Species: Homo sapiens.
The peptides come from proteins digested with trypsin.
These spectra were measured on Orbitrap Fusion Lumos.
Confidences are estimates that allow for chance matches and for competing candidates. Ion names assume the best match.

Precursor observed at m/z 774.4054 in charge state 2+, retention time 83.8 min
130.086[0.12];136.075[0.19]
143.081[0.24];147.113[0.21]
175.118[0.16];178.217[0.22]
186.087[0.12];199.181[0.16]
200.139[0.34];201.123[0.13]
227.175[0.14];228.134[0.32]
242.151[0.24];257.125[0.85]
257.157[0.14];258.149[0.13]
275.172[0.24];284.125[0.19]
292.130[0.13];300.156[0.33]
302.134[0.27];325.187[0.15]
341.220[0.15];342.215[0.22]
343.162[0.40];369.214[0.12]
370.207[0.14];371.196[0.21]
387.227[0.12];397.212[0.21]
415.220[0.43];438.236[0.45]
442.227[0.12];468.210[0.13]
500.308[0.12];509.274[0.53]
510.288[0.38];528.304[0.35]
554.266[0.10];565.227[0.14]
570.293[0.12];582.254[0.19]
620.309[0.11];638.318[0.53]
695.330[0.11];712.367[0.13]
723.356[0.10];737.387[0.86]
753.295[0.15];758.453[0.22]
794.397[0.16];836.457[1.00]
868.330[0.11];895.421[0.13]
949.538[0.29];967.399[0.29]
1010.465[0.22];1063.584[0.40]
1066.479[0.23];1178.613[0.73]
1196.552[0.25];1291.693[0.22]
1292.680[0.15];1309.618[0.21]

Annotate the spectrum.
y1 = 147.113, y2 = 275.172, y3 = 438.236, y4 = 509.274, y5 = 638.318, y6 = 737.387, y7 = 836.457, y8 = 949.538, y9 = 1063.584, y10 = 1178.613, y11 = 1291.693, b2 = 143.081, b3 = 257.125, b4 = 370.207, b7 = 712.367, y1-17 = 130.086, y2-17 = 258.149, y5-18 = 620.309, b5-17 = 468.210, b6-17 = 582.254, b7-17 = 695.330, b8-17 = 794.397, a4 = 342.215, internal-AN = 186.087, internal-NL-28 = 200.139, internal-NL = 228.134, internal-YQ = 292.130, internal-VEA = 300.156, internal-NLN[Deamidated] = 343.162, Y immonium = 136.075

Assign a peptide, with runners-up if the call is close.
AANLN[Deamidated]NLVVEAYQK (0.99)